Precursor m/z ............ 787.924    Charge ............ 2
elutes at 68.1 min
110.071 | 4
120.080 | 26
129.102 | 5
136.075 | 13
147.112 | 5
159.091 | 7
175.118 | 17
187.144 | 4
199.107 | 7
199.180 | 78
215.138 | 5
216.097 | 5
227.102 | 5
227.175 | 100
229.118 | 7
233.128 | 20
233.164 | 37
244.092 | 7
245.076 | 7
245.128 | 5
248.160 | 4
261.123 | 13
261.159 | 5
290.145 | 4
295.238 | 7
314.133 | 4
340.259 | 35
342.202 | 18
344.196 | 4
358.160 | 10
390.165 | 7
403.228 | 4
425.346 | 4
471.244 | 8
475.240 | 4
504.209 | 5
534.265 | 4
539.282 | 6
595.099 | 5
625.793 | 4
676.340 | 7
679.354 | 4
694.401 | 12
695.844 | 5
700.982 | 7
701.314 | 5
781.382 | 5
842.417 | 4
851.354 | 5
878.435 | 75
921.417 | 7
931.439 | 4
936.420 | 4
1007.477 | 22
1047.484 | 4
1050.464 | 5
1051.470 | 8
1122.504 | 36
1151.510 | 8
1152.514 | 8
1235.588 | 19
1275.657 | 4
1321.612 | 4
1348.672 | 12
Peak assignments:
| m/z | ion |
|---|---|
| 175.118 | y1 +R |
| 290.145 | y2 +D |
| 403.228 | y3 +L |
| 781.382 | y6 +TNY |
| 878.435 | y7 +P |
| 1007.477 | y8 +E |
| 1122.504 | y9 +D |
| 1235.588 | y10 +L |
| 1348.672 | y11 +I |
| 227.175 | b2 +LI |
| 340.259 | b3 +I |
| 199.180 | a2 |
| 199.107 | int(PT) |
| 216.097 | int(TN) |
| 227.102 | int(EP) |
| 229.118 | int(LD) |
| 245.076 | int(DE) |
| 342.202 | int(ILD) |
| 358.160 | int(LDE) |
| 471.244 | int(ILDE) |
| 136.075 | Y immonium |
Proposed peptides:
1) LIILDEPTNYLDR 0.99
Modified residues: none; Elemental formula: C71H115N17O23; Calculated monoisotopic mass: 1573.8352 Da; Bonds covered: 9 of 12; Precursor neutral mass: 1573.833 Da; Specificity: one end was not made by the enzyme; Order not shown by the fragments: T8-Y10

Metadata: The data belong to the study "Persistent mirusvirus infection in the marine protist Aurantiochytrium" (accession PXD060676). Recorded for this sample: organism: Aurantiochytrium limacinum; strain: ATCC MYA-1381. The protease used was trypsin. MS2 spectra: HCD, acquired on Orbitrap Fusion Lumos.